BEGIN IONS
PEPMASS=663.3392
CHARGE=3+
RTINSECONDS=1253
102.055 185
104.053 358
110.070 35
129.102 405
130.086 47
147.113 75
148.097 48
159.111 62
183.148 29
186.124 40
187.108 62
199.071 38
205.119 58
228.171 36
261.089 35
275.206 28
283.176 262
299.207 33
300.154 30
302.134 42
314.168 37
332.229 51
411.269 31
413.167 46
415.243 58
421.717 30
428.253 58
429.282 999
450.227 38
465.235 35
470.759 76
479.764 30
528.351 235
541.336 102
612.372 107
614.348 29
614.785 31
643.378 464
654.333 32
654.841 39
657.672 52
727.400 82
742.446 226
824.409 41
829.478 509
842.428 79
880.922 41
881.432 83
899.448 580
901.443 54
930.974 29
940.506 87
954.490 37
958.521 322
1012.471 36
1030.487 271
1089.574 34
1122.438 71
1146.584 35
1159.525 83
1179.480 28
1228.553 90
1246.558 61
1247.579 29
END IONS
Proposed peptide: KVAELADDGMESVDVPGKK (confidence 99%)
Molecular formula: C84H142N22O31S
Precursor mass error: +1.3 ppm
Explained intensity: 90%
Cleavages seen: 17 of 18
From protein: Transcription termination factor Rho (rho, B2UQ10)
Residues: 62-80
Species: Akkermansia muciniphila
Order not fixed by the main ion series: K1-V2
Ions assigned:
  429.282 y4
  899.448 b9
  829.478 y8
  643.378 y6
  129.102 y1-18
  104.053 imm(M)
  958.521 y9
  1030.487 b10
  283.176 int PGK
  528.351 y5
  742.446 y7
  102.055 imm(E)
  612.372 b6
  541.336 b5
  1228.553 b12-18
  940.506 y9-18
  1159.525 b11
  881.432 b9-18
  727.400 b7
  842.428 b8
  470.759 y9-18^2
  147.113 y1
  187.108 int SV
  159.111 int SV-28
  1246.558 b12
  415.243 y8^2
  428.253 b4
  332.229 y3
  130.086 y1-17
  302.134 int SVD
  880.922 y17^2
  824.409 b8-18
  186.124 int GK
  450.227 b9^2
  228.171 b2
  1012.471 b10-18
  1146.584 y11
  261.089 int ME
  299.207 b3
  411.269 y4-18
  614.785 b12-18^2
  300.154 int VAE
  421.717 b8^2
  479.764 y9^2
  275.206 y2

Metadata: The sample under study is from Akkermansia muciniphila ATCC BAA-835. Sample conditions: strain: MucT (ATCC BAA-835); material: cells; medium: basal medium; treatment: vehicle control; time: 21 h. Proteins were proteolysed with trypsin. Recorded with HCD fragmentation (instrument: Orbitrap Exploris 480).